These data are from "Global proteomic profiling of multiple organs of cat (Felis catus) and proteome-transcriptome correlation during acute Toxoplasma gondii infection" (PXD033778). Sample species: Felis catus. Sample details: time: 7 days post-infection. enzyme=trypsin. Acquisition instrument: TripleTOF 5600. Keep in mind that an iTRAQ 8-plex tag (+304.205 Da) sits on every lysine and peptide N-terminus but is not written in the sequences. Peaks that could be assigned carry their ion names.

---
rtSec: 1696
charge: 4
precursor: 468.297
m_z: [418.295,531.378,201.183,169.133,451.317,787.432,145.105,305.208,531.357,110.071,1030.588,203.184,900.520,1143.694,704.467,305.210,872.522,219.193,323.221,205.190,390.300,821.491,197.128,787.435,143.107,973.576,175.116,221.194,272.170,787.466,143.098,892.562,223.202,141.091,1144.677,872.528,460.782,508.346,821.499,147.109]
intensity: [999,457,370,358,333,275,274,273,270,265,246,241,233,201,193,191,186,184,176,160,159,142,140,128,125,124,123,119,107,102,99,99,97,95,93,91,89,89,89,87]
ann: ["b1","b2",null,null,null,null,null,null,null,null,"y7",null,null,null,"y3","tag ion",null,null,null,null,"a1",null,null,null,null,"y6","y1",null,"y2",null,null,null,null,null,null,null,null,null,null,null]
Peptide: LLPVLGPGDKPR - near certain
Mods: only the fixed ones | Elemental formula: C72[13C]14H148N22[15N]2O21 | Calculated monoisotopic mass: 1869.1661 Da | Share of listed intensity explained: 32% | Bonds covered: 7 of 11 | Source protein: Rab9 effector protein with kelch motifs (RABEPK, A0ABI7ZX88) | Neutral mass: 1869.159 Da | Order not shown by the fragments: P3-L5, P7-D9